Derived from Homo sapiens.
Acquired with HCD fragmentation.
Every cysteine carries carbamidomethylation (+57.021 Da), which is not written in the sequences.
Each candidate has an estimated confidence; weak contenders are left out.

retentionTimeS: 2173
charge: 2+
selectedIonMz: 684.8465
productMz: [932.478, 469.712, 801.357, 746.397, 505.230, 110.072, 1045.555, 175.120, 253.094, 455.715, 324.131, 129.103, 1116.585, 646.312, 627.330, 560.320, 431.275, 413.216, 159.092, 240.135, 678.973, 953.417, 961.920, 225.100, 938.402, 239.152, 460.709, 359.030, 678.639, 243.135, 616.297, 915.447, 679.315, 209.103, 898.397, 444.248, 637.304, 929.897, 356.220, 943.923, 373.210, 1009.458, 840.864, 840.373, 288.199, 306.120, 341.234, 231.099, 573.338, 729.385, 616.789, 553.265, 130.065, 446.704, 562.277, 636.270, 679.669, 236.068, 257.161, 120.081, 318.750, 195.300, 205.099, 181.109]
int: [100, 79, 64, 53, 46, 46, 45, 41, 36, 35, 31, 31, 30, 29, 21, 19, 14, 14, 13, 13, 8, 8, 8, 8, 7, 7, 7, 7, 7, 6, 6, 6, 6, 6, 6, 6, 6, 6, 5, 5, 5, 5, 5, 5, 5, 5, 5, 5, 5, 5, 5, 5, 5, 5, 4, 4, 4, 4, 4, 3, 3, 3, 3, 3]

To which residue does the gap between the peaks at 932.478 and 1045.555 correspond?
The gap comes to 113.077. The residue that fits is leucine or isoleucine (L/I), residue mass 113.084.

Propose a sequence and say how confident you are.
DHAIWWEQKR, confident

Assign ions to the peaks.
* 110.072 = Imm-H
* 159.092 = Imm-W
* 175.120 = y1
* 181.109 = int. HA-CO
* 209.103 = int. HA
* 225.100 = a2
* 253.094 = b2
* 257.161 = int. QK
* 306.120 = b3-H2O
* 324.131 = b3
* 431.275 = y3
* 460.709 = b7-H2O++
* 469.712 = b7++
* 560.320 = y4
* 627.330 = y9++
* 746.397 = y5
* 915.447 = y6-NH3
* 932.478 = y6
* 938.402 = b7
* 1045.555 = y7
* 1116.585 = y8